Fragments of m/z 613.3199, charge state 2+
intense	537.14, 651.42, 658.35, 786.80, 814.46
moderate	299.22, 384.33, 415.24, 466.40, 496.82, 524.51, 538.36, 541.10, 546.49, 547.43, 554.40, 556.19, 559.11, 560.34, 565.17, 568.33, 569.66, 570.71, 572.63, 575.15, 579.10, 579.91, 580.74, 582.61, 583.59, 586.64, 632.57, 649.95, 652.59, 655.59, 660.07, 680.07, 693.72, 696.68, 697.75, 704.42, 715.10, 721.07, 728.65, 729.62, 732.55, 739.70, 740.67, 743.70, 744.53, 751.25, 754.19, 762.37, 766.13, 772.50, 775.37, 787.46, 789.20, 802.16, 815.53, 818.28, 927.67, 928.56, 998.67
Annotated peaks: 466.40 y4 | 537.14 y5 | 651.42 y6 | 814.46 y7 | 927.67 y8 | 998.67 y9 | 299.22 b4 | 384.33 a5 | 652.59 y6 M+1 | 815.53 y7 M+1
Candidates, best first:
1. AGVAIYNAGAYR, confident, 99%
PTMs: none
Explained intensity: 24%
Cleavages seen: 6 of 11
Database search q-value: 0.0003
Observed mass: 1224.625 Da

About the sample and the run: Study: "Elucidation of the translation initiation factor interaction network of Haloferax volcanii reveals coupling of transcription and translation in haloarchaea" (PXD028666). Sample: Haloferax volcanii. The sample: material: cytoplasmic extract, nickel affinity eluate; extract: His6-tag co-affinity isolation, tryptic digest. Digestion: trypsin. Fragment spectra were generated by CID and measured on LTQ Orbitrap Velos. Fragment m/z values are accurate only to about 0.5.